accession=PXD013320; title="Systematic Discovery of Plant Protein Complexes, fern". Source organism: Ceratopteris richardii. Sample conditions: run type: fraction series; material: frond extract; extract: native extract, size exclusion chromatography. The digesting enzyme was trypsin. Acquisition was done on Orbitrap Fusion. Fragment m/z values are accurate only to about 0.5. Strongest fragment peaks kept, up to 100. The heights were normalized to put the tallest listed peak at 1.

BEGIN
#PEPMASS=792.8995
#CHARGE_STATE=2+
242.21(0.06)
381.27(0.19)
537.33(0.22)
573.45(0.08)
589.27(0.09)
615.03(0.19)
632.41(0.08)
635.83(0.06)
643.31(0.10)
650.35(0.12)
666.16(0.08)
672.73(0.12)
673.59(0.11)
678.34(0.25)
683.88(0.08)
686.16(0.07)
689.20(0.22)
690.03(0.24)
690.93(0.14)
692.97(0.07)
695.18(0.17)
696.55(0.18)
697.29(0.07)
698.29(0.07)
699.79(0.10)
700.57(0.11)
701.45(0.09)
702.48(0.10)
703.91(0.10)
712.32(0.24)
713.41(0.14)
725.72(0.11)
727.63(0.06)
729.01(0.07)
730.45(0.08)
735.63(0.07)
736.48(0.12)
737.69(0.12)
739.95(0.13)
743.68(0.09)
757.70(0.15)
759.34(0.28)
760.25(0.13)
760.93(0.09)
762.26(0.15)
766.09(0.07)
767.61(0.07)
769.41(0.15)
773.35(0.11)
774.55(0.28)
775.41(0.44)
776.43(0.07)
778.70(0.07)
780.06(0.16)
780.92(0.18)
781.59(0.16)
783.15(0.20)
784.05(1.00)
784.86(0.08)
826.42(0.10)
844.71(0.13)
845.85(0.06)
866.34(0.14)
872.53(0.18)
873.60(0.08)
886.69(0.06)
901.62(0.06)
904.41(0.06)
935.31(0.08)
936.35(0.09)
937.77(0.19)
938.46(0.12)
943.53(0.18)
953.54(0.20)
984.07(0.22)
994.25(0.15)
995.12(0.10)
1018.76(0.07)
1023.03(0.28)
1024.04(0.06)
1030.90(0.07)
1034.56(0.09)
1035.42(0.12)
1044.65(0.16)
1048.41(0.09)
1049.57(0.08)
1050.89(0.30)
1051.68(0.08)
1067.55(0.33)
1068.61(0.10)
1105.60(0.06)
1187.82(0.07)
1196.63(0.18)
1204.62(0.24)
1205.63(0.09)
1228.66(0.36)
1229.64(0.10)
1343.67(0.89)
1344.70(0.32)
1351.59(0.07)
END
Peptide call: IQFENSSEIGVFSK (confidence 0.99)
PTMs: none
Monoisotopic mass: 1583.7831 Da
Precursor mass error: +0.8 ppm
Matched intensity: 28%
Source protein: Eukaryotic translation initiation factor 6 (EIF6, A0A8T2RPF2)
Location: 5-18
Taxon: Ceratopteris richardii
Measured neutral mass: 1583.784 Da
Fragment matches:
381.27: y(3) +FSK
537.33: y(5) +GV
650.35: y(6) +I
953.54: y(9) +SSE
1067.55: y(10) +N
1196.63: y(11) +E
1343.67: y(12) +F
736.48: y(13)++ +Q
242.21: b(2) +IQ
1105.60: b(10)
1204.62: b(11) +V
1351.59: b(12) +F
784.05: parent-H2O++
1068.61: y(10) 13C
1205.63: b(11) 13C
1344.70: y(12) 13C